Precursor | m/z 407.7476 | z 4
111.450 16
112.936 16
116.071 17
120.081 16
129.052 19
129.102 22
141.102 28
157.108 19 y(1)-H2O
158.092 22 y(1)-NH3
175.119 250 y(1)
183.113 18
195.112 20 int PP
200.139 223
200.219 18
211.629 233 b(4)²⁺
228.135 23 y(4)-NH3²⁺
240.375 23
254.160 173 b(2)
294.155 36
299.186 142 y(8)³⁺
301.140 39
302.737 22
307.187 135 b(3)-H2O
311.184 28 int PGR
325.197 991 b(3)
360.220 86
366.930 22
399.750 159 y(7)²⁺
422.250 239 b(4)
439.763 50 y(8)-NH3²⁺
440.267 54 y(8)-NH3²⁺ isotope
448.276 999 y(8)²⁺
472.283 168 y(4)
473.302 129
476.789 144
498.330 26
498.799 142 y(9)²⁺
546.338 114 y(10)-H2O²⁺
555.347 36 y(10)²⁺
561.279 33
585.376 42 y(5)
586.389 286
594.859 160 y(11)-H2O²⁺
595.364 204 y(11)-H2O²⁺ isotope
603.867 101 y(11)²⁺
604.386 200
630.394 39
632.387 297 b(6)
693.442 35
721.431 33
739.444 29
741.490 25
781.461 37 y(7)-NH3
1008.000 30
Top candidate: RPAPPLTPGRLPSIR
Probability correct: 99%
Lower-ranked matches: none
Chemical formula: C73H126N24O18; Calculated mass: 1626.9682 Da; Mass error: -4.2 ppm; Backbone bonds with an ion: 10 of 14; Neutral mass: 1626.961 Da

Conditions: This one is from Homo sapiens. Protein cleavage by trypsin. Fragmentation by HCD.